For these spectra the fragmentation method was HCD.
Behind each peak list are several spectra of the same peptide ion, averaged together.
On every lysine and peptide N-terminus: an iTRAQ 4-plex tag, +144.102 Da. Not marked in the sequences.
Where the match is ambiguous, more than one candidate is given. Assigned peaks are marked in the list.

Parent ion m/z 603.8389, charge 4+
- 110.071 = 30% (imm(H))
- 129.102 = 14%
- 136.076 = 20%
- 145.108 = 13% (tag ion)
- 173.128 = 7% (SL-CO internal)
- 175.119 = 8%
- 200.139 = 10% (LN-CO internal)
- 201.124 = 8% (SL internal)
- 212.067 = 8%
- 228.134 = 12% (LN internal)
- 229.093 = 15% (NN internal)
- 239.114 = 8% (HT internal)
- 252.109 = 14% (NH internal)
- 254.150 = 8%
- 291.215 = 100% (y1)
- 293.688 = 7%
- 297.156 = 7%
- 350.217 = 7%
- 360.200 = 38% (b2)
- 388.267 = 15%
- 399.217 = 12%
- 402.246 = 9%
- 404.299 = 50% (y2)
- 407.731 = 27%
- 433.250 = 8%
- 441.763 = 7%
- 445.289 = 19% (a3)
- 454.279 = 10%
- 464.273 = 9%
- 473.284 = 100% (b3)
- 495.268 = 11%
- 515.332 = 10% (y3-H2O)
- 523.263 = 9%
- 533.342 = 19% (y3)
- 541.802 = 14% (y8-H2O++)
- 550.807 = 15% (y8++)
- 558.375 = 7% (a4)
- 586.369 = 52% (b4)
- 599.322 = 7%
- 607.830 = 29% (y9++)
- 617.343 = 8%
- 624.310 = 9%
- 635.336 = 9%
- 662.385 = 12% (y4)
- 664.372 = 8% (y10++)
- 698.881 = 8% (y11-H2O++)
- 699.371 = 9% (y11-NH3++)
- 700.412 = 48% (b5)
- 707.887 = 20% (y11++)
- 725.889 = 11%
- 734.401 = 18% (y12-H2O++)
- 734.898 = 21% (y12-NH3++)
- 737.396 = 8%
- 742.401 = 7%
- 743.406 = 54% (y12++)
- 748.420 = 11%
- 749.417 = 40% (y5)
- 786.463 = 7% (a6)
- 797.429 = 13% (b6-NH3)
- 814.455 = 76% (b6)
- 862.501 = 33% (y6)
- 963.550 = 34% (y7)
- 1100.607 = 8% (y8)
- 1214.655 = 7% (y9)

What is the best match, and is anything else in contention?
SQLLNNIASLNHTLSEEIK
Assignment confidence: confident, 99%

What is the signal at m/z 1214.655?
What appears at m/z 1214.655 is y9, namely the last 9 residues (NHTLSEEIK), charge 1+.

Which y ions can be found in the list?
y1, y2, y3, y4, y5, y6, y7, y8, y9, y10, y11 and y12.

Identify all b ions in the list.
b2, b3, b4, b5 and b6.